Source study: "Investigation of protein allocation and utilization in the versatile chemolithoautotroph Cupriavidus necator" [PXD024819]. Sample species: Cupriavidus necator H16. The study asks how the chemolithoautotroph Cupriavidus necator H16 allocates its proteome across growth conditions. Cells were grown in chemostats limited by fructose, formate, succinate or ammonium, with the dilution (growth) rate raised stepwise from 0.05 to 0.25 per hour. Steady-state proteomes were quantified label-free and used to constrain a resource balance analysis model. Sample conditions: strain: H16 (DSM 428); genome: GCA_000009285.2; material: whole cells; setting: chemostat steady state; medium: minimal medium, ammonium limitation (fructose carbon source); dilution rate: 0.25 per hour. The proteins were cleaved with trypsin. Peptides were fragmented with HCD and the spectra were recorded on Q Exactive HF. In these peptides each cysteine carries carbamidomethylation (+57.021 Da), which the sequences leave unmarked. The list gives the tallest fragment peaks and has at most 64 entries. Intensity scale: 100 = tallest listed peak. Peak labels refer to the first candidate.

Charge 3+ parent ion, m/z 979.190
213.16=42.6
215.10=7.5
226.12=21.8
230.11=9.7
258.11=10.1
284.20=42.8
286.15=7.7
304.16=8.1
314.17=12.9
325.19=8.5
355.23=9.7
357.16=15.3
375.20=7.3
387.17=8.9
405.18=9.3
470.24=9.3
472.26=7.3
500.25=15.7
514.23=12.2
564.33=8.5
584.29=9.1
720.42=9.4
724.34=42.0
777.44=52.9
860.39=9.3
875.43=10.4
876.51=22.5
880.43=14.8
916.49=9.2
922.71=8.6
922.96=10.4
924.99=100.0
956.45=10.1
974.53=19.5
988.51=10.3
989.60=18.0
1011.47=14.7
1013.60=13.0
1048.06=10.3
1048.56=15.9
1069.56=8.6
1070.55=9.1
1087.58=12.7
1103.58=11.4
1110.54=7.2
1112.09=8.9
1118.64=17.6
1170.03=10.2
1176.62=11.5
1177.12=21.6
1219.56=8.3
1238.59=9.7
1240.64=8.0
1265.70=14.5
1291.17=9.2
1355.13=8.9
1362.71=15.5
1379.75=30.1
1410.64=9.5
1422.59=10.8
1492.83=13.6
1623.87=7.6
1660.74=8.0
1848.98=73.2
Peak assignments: 564.33 = y4, 720.42 = y6 +GV, 777.44 = y7 +G, 876.51 = y8 +V, 989.60 = y9 +L, 1118.64 = y10 +E, 1265.70 = y11 +F, 1379.75 = y12 +N, 1492.83 = y13 +I, 1623.87 = y14 +M, 1848.98 = y16 +PQ, 924.99 = y16^2, 974.53 = y17^2 +V, 1048.06 = y18^2 +F, 1112.09 = y19^2 +Q, 1176.62 = y20^2 +E, 1240.64 = y21^2 +Q, 1291.17 = y22^2 +T, 213.16 = b2 +IV, 284.20 = b3 +A, 355.23 = b4 +A, 988.51 = b9, 1087.58 = b10 +V, 1362.71 = y12-NH3, 916.49 = y16-NH3^2, 1103.58 = y19-NH3^2, 1070.55 = b10-NH3, 226.12 = internal PQ, 230.11 = internal TQ, 258.11 = internal QE, 325.19 = internal VPQ, 357.16 = internal PQM, 375.20 = internal QFV, 387.17 = internal EQF-H2O, 405.18 = internal EQF, 470.24 = internal PQMI, 472.26 = internal QFVP, 584.29 = internal PQMIN, 1048.56 = y18^2+i, 1177.12 = y20^2+i
Sequence: IVAATQEQFVPQMINFELVGGVNFRK
Est. probability: 0.99
Other contenders: -
Mods: none; Calculated mass: 2934.5426 Da; Measured neutral mass: 2934.548 Da